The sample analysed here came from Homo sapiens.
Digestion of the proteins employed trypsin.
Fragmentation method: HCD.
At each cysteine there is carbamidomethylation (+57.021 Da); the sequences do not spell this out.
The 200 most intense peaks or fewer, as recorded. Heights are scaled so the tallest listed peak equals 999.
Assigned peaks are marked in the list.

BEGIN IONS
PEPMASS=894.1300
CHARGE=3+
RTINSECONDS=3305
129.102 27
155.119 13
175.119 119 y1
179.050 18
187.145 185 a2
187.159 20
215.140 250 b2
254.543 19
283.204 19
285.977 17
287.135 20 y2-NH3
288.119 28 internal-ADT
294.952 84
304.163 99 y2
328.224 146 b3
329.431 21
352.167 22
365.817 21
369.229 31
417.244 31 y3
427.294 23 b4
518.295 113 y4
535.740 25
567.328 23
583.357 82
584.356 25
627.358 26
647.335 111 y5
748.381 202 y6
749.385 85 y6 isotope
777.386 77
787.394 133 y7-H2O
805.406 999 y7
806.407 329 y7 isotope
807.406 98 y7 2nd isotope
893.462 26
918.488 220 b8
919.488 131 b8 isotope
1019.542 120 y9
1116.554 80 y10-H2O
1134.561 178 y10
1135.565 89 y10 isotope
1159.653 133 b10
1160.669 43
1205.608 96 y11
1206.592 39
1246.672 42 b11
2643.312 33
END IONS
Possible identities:
1. TIIVSM[Oxidation]WAKISTQADTIGTETLER, fairly high, 90%
Modified residues: oxidation on M6
Calculated monoisotopic mass: 2679.3789 Da
Bond coverage: 16 of 23
Protein: Hemoglobin subunit zeta (HBZ, P02008)
Organism: Homo sapiens
Precursor neutral mass: 2679.368 Da
Residues the ladder does not order: T1-I2, S5-A8, K9-I10, T12-Q13, T16-I17